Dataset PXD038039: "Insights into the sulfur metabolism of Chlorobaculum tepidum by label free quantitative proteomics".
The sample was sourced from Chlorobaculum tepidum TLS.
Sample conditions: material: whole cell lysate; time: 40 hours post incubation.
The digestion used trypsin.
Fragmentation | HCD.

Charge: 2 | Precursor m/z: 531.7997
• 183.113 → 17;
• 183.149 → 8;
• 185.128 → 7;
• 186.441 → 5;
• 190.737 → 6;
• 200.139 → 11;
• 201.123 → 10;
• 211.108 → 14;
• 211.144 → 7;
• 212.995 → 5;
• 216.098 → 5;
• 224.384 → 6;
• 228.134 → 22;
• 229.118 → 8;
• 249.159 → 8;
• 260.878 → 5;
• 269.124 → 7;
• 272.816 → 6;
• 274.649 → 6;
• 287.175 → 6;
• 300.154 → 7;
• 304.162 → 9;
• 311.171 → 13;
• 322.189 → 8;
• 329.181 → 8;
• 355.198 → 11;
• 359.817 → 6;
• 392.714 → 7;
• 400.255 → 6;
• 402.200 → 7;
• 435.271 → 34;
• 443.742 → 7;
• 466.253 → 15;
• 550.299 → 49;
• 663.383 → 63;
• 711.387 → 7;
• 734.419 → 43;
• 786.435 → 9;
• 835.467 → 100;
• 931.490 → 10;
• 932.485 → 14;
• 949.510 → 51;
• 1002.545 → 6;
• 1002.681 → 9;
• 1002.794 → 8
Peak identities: [(322.189, "y_2 +FR"), (435.271, "y_3 +L"), (550.299, "y_4 +D"), (663.383, "y_5 +I"), (734.419, "y_6 +A"), (835.467, "y_7 +T"), (949.510, "y_8 +N"), (228.134, "b_2 +IN"), (329.181, "b_3 +T"), (932.485, "y_8-NH3"), (466.253, "y_8-H2O++"), (211.108, "b_2-NH3"), (311.171, "b_3-H2O"), (200.139, "a_2"), (185.128, "AI internal"), (201.123, "ID-CO internal"), (216.098, "NT internal"), (229.118, "ID internal"), (300.154, "AID internal")]
First choice: INTAIDLFR (prob. 0.99)
Monoisotopic mass: 1061.5869 Da | Precursor mass error: -2.0 ppm | Matched intensity: 71% | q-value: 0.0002 | Protein: Acetolactate synthase small subunit (ilvN, Q8KER6) | Neutral mass: 1061.585 Da